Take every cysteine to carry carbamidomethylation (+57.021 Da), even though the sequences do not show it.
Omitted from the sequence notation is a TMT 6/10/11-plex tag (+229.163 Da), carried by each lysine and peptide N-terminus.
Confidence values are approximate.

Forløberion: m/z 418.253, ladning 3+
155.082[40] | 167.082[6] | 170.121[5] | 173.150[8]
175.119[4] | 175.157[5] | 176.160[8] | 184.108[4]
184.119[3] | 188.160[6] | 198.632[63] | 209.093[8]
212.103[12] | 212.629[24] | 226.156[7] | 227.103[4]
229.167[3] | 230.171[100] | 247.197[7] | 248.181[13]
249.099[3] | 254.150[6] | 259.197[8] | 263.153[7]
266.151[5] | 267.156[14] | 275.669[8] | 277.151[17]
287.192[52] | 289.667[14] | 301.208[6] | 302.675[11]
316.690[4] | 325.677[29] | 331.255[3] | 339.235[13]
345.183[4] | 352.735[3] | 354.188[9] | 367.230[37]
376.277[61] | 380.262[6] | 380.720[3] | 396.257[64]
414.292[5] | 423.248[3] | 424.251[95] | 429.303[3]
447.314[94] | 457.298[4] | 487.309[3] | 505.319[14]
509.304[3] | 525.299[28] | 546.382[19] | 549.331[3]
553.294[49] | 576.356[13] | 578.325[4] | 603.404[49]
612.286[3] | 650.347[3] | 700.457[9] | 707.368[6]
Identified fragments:
m/z 155.082: int. PG
m/z 209.093: int. EP-H2O
m/z 212.629: b2^2+
m/z 227.103: int. EP
m/z 230.171: tag ion
m/z 254.150: int. PGV
m/z 259.197: a1
m/z 277.151: b3^2+
m/z 287.192: b1
m/z 325.677: b4^2+
m/z 345.183: b5-H2O^2+
m/z 354.188: b5^2+
m/z 376.277: y1
m/z 396.257: a2
m/z 424.251: b2
m/z 429.303: y2-H2O
m/z 447.314: y2
m/z 525.299: a3
m/z 546.382: y3
m/z 553.294: b3
m/z 603.404: y4
m/z 650.347: b4
m/z 700.457: y5
m/z 707.368: b5
Top hit: GHEPGVAK - 0.99
Mods: only the fixed ones
Elemental formula: C50[13C]8H95N13[15N]2O15
Calculated mass: 1251.7341 Da
Explained intensity: 69%
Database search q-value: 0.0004
Protein: Claudin-11 (Cldn11, Q60771)
Measured neutral mass: 1251.737 Da
Cleavage: one end was not made by the enzyme

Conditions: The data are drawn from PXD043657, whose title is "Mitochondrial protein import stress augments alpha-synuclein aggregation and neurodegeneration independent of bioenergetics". The analysed material came from Mus musculus. Sample details: material: spinal cord, Triton X-100 insoluble fraction; extract: 0.5% Triton X-100 insoluble fraction. Proteins were cut into peptides with trypsin. These spectra were measured on Orbitrap Fusion Lumos.